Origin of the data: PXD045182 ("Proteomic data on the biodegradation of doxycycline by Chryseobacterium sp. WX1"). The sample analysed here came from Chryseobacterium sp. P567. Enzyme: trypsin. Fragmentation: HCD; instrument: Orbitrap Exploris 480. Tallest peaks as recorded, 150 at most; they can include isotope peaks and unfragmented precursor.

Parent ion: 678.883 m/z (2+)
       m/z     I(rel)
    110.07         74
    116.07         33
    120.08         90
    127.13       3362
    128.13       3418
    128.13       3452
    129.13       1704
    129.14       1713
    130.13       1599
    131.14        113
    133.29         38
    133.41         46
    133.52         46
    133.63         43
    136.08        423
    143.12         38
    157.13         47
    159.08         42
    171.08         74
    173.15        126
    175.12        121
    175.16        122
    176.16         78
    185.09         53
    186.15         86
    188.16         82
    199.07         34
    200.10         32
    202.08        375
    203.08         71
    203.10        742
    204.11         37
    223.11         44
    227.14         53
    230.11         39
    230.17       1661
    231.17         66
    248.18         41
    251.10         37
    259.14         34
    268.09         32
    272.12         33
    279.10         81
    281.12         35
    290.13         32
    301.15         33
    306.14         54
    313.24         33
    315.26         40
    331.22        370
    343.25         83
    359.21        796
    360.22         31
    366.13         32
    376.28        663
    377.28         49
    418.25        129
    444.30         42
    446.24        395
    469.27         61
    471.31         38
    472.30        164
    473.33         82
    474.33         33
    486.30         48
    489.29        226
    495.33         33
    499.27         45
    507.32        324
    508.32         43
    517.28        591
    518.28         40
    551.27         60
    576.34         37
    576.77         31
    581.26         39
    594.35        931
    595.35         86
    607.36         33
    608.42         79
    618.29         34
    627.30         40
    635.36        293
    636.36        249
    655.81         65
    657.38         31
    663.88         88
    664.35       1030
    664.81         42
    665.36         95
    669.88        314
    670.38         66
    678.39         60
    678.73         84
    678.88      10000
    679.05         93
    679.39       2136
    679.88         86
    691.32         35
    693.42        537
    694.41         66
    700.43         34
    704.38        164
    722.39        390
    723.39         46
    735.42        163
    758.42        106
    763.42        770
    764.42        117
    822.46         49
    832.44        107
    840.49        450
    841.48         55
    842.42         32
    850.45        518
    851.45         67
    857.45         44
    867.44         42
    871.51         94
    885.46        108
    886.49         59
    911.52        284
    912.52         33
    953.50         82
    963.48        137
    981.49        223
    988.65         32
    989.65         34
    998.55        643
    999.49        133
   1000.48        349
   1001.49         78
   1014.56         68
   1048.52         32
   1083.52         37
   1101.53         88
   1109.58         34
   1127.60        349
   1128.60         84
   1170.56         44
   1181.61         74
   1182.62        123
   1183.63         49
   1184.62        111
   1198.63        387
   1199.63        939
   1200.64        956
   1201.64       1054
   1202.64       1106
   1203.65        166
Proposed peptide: [TMT6plex]-ESAFVSMK[TMT6plex]
How sure: confident, 99%
Alternative assignments: none
PTMs: a TMT 6/10/11-plex tag on the N-terminus and a TMT 6/10/11-plex tag on K8
Formula: C55[13C]8H103N11[15N]2O17S
Theoretical neutral mass: 1355.7525 Da
Backbone bonds with an ion: 7 of 7
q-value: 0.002
Order not shown by the fragments: none
Fragment ions: imm F = 120.08 | reporter = 127.13 | reporter = 128.13 | reporter = 128.13 | reporter = 129.13 | reporter = 129.14 | reporter = 130.13 | reporter = 131.14 | int SA = 159.08 | intact tag = 230.17 | intact tag isotope = 231.17 | int SAF = 306.14 | a(1)+ = 331.22 | b(1)+ = 359.21 | b(1)+ isotope = 360.22 | y(1)+ = 376.28 | y(1)+ isotope = 377.28 | a(2)+ = 418.25 | b(2)+ = 446.24 | a(3)+ = 489.29 | b(3)-H2O+ = 499.27 | y(2)+ = 507.32 | y(2)+ isotope = 508.32 | b(3)+ = 517.28 | b(3)+ isotope = 518.28 | y(3)-H2O+ = 576.34 | y(3)+ = 594.35 | y(3)+ isotope = 595.35 | a(4)+ = 636.36 | b(4)+ = 664.35 | b(4)+ isotope = 665.36 | precursor-H2O++ = 669.88 | precursor-H2O++ isotope = 670.38 | precursor++ = 678.88 | precursor++ isotope = 679.39 | precursor++ 2nd isotope = 679.88 | y(4)+ = 693.42 | y(4)+ isotope = 694.41 | a(5)+ = 735.42 | b(5)+ = 763.42 | b(5)+ isotope = 764.42 | a(6)+ = 822.46 | b(6)-H2O+ = 832.44 | y(5)+ = 840.49 | y(5)+ isotope = 841.48 | b(6)+ = 850.45 | b(6)+ isotope = 851.45 | y(6)+ = 911.52 | y(6)+ isotope = 912.52 | a(7)+ = 953.50 | b(7)-H2O+ = 963.48 | b(7)+ = 981.49 | y(7)+ = 998.55
Likely interfering peptide: [TMT6plex]-LQGETIPLTR [z=2] - y(1)+ = 175.12 | b(2)+ = 471.31 | y(4)+ = 486.30 | b(4)+ = 657.38 | y(6)+ = 700.43 | b(5)+ = 758.42 | b(6)+ = 871.51 | y(9)+ = 1014.56